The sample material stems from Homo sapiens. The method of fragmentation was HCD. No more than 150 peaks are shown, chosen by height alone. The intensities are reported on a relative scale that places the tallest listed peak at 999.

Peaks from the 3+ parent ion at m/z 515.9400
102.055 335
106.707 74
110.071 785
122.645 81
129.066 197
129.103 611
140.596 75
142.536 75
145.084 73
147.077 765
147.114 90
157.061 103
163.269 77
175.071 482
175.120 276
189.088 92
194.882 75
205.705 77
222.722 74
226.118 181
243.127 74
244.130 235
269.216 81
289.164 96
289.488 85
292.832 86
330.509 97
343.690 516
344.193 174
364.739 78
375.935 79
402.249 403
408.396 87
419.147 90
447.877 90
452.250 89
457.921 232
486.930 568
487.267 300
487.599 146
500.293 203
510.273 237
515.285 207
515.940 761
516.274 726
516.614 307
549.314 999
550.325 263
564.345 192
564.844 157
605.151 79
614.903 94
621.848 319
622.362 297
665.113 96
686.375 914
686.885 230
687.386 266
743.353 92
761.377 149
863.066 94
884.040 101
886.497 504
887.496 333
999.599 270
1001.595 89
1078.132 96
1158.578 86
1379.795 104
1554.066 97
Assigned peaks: 102.055 is Imm-E, 110.071 is Imm-H, 145.084 is y2++, 147.077 is a2, 157.061 is b2-H2O, 175.071 is b2, 175.120 is y1, 244.130 is internal-DK, 289.164 is y2, 343.690 is y5++, 344.193 is y5++ isotope, 402.249 is y3, 419.147 is b4, 457.921 is y11+++, 486.930 is y12+++, 487.267 is y12+++ isotope, 487.599 is y12+++ 2nd isotope, 500.293 is y8++, 510.273 is p-NH3+++, 515.940 is p+++, 516.274 is p+++ isotope, 549.314 is y4, 564.345 is y9++, 564.844 is y9++ isotope, 621.848 is y10++, 686.375 is y5, 743.353 is b7-H2O, 761.377 is b7, 886.497 is y7, 887.496 is y7 isotope
Match: SSEDKITVHFINR [99%]
Modified residues: none
Mass error: +2.2 ppm
Share of listed intensity explained: 67%
Bonds covered: 12 of 12
Source protein: Adrenodoxin, mitochondrial (FDX1, P10109)